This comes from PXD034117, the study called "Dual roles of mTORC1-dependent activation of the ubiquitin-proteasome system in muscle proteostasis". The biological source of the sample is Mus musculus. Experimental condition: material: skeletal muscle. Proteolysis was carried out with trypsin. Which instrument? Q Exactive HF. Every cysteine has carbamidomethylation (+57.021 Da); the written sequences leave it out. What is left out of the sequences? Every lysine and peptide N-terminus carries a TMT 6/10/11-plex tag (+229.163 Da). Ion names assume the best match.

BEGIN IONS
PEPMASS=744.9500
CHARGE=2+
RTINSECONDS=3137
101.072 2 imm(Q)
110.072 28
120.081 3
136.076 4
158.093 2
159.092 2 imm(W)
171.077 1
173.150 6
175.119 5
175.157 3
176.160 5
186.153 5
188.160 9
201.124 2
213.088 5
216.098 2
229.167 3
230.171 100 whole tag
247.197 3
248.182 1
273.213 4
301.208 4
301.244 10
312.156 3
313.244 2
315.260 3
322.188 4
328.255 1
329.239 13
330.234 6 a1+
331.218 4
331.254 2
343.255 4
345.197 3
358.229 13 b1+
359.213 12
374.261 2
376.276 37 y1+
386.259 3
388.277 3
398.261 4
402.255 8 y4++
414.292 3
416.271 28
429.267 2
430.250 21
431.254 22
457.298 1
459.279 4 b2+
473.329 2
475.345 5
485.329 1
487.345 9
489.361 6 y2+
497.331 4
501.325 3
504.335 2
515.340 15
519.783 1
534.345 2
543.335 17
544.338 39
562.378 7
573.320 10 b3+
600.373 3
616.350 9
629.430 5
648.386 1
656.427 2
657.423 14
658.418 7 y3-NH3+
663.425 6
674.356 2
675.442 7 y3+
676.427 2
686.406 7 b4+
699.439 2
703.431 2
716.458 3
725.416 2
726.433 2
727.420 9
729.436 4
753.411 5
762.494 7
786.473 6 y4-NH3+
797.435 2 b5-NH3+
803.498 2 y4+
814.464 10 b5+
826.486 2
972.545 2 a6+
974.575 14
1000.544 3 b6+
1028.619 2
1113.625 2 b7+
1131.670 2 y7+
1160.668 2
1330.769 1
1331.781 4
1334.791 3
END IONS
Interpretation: QTNLQWIK (confidence 0.90)
Mods: only the fixed ones | Molecular formula: C63[13C]8H115N15[15N]2O17 | Calculated mass: 1487.8866 Da | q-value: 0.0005 | Order not fixed by the main ion series: none
Probable second peptide in the scan: VSVPDVTSVK, 2+, precursor 744.96. Ions: b2+ at 416.271 | y2+ at 475.345 | b3+ at 515.340 | y3+ at 562.378 | y4+ at 663.425 | b5+ at 727.420 | y5+ at 762.494 | b6+ at 826.486 | y7+ at 974.575 | y9+ at 1160.668